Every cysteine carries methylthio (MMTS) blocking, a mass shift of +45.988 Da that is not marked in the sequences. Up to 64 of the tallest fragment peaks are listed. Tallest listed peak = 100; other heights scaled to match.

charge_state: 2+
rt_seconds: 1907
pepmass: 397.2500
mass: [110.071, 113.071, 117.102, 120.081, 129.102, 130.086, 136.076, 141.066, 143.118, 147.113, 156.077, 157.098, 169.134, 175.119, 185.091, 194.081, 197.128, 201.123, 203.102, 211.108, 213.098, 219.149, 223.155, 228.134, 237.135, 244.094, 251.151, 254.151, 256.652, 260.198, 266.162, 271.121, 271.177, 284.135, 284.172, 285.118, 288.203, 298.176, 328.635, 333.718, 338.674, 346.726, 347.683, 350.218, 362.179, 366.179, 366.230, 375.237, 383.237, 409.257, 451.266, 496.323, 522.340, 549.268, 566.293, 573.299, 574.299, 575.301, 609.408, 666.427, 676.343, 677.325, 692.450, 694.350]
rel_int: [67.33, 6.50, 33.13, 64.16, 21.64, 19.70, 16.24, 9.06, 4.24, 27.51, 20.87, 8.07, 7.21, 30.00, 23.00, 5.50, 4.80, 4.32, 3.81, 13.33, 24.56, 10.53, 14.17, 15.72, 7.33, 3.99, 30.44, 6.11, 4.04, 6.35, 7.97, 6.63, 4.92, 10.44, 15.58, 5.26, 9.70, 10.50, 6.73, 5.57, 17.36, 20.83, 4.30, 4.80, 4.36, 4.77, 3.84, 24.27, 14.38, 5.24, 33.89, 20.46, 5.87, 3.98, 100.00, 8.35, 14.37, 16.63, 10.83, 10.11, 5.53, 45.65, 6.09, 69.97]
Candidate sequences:
1. SLPIHVK [80%]
Explained peaks:
110.071 → imm(H)
129.102 → y1-H2O
130.086 → y1-NH3
147.113 → y1
201.123 → b2
298.176 → b3
383.237 → y3
496.323 → y4

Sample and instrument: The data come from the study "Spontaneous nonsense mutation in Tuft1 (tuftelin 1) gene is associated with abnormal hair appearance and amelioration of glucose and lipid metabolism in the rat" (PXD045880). In terms of species, the sample is from Rattus norvegicus. The sample: strain: BXH6 recombinant inbred; material: liver; genotype: Tuft1 nonsense mutant. The protease used was trypsin. Acquisition details: instrument Orbitrap Exploris 480, fragmentation HCD.